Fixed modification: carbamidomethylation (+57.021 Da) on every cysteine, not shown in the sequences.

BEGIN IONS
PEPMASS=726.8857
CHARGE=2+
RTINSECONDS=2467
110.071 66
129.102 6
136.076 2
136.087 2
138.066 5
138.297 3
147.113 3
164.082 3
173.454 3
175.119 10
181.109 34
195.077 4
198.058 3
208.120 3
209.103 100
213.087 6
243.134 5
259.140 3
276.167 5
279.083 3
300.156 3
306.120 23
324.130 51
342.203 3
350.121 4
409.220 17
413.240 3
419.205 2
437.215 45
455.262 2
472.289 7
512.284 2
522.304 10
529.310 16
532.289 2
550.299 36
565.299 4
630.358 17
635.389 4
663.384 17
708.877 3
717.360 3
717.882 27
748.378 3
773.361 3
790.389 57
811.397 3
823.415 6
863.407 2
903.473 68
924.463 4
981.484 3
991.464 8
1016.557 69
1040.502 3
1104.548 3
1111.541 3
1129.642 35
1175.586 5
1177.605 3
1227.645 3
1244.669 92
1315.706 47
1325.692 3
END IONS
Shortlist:
  HADILLCTGPVTR (prob. 99%)
Mods: only the fixed ones
Chemical formula: C62H105N19O19S
Precursor error: +0.9 ppm
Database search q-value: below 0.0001
Labelled peaks: 110.071 -> imm H, 175.119 -> y(1), 181.109 -> a(2), 209.103 -> b(2), 259.140 -> y(2)-NH3, 276.167 -> y(2), 300.156 -> internal ADI, 306.120 -> b(3)-H2O, 324.130 -> b(3), 342.203 -> internal DIL, 409.220 -> a(4), 413.240 -> internal ADIL, 419.205 -> b(4)-H2O, 437.215 -> b(4), 455.262 -> y(4)-NH3, 472.289 -> y(4), 512.284 -> y(5)-NH3, 522.304 -> a(5), 529.310 -> y(5), 532.289 -> b(5)-H2O, 550.299 -> b(5), 630.358 -> y(6), 635.389 -> a(6), 663.384 -> b(6), 717.882 -> p-H2O++, 773.361 -> y(7)-NH3, 790.389 -> y(7), 823.415 -> b(7), 903.473 -> y(8), 924.463 -> b(8), 981.484 -> b(9), 1016.557 -> y(9), 1129.642 -> y(10), 1177.605 -> b(11), 1227.645 -> y(11)-NH3, 1244.669 -> y(11), 1315.706 -> y(12)

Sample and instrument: Species listed for the study: Sulfurospirillum multivorans and Sulfurospirillum cavolei NBRC 109482. Digestion: trypsin. Instrument and fragmentation method: Orbitrap Fusion, HCD.